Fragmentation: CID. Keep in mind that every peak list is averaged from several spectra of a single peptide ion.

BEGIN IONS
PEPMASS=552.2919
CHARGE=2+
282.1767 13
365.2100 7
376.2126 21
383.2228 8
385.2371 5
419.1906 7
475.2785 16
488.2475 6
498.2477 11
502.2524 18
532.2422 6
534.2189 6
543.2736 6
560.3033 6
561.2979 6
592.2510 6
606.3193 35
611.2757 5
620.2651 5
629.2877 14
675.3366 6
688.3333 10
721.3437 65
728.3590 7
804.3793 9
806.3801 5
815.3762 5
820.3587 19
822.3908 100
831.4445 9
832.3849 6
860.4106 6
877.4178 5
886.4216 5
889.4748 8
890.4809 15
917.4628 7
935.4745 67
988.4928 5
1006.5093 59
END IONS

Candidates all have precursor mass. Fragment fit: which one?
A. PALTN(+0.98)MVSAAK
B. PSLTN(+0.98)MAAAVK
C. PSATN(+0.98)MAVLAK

Choice A (PALTN(+0.98)MVSAAK).

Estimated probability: 99%
Peak annotations: 376.21 y4 | 475.28 y5 | 606.32 y6 | 721.34 y7 | 822.39 y8 | 935.47 y9 | 1006.51 y10 | 282.18 b3 | 383.22 b4 | 498.25 b5 | 629.29 b6 | 728.36 b7 | 886.42 b9 | 804.38 y8-H2O | 917.46 y9-H2O | 988.49 y10-H2O | 365.21 b4-H2O | 611.28 b6-H2O | 543.27 precursor-H2O²⁺